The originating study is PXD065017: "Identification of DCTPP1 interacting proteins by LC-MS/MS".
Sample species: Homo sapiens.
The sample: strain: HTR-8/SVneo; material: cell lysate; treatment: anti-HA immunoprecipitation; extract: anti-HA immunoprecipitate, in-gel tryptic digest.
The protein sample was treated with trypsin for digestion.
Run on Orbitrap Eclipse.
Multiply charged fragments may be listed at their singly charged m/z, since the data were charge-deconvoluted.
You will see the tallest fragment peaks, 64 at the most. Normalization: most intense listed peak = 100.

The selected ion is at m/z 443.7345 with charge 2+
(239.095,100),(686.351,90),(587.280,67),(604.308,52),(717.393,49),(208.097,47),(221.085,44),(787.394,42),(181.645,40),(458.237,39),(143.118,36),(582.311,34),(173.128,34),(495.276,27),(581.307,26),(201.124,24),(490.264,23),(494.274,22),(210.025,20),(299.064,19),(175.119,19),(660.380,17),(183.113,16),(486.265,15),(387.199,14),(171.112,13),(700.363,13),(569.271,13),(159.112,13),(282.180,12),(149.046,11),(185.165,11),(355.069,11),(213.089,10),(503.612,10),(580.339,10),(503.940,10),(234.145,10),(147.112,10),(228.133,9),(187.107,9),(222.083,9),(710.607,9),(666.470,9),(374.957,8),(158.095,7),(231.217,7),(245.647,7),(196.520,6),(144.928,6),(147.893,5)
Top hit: VSLEGPER
Confidence: 99%
Formula: C37H63N11O14; Calculated mass: 885.4556 Da; Mass error: -1.3 ppm; Matched intensity: 20%; Backbone bonds with an ion: 5 of 7; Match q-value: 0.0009; Neutral mass: 885.454 Da
Annotation:
158.095: y1-NH3
159.112: a2
175.119: y1
187.107: b2
282.180: b3-H2O
458.237: y4
569.271: y5-H2O
587.280: y5
700.363: y6
787.394: y7